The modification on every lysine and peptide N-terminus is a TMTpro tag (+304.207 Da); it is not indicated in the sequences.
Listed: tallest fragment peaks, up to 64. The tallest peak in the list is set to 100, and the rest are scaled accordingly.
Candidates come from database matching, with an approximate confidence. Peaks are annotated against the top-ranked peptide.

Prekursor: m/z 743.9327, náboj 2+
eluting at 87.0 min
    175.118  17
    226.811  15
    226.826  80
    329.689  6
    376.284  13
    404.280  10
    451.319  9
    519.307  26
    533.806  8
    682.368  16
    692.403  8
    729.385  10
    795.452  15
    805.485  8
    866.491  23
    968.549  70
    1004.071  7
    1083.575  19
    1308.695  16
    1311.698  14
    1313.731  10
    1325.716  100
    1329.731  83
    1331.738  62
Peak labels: {"y1": 175.118, "y6": 692.403, "y7": 805.485, "y8": 968.549, "y9": 1083.575, "b1": 404.280, "b2": 519.307, "b3": 682.368, "b4": 795.452, "b5": 866.491, "a1": 376.284}
Peptide call: VDYIALSFVR
Confidence in the match: very strong
PTMs: only the fixed ones
Molecular formula: C64[13C]7H112N14[15N]2O18
Monoisotopic mass: 1485.8516 Da
Precursor error: -0.5 ppm
Bonds covered: 6 of 9
Protein match: Pyruvate kinase (pykA, Q6MLB5)
Protein positions: 187-196
Precursor neutral mass: 1485.851 Da
Residues the ladder does not order: L6-V9

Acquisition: Source organism: Bdellovibrio bacteriovorus HD100. Recorded for this sample: strain: HD100 and K-12 MG1655; material: cell pellet; genotype: wild type; medium: Ca/HEPES buffer. The protease used was trypsin. The mass spectrometer used for acquisition was Orbitrap Fusion Lumos.